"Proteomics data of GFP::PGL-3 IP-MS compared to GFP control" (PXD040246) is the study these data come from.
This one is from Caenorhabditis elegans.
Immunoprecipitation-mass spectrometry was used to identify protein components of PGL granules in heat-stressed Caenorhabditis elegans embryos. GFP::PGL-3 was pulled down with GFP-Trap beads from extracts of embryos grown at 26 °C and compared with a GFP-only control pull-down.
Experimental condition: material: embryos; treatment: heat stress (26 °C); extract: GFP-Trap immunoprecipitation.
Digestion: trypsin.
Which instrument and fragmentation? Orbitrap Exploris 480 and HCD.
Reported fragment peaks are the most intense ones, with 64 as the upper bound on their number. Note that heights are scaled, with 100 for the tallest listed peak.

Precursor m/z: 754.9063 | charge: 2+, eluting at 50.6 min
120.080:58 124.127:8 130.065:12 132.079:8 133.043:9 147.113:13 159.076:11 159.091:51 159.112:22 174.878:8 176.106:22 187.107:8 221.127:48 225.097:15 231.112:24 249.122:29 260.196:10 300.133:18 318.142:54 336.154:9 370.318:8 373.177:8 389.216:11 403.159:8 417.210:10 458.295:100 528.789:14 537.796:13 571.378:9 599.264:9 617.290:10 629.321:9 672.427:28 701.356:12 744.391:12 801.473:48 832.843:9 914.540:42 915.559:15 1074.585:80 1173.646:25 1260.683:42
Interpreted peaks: Imm-F at 120.080, Imm-C(cam) at 133.043, y1 at 147.113, int. SV-28 at 159.112, int. SV at 187.107, a2 at 221.127, b2-18 at 231.112, b2 at 249.122, y2 at 260.196, b3-18 at 318.142, b3 at 336.154, b4-18 at 417.210, y4 at 458.295, y9-18^2 at 528.789, y9^2 at 537.796, y5 at 571.378, y6 at 672.427, y7 at 801.473, y9 at 1074.585, y10 at 1173.646, y11 at 1260.683
Peptide call: FTSVC[+57.0215]LETLPTLK
Confidence in the match: firm, 99%
Other possibilities: -
Mods: carbamidomethylation on C5
Chemical formula: C68H113N15O21S
Source protein: Elongation factor-like 1 (CELE_K10C3.5, O17944)
Measured neutral mass: 1507.798 Da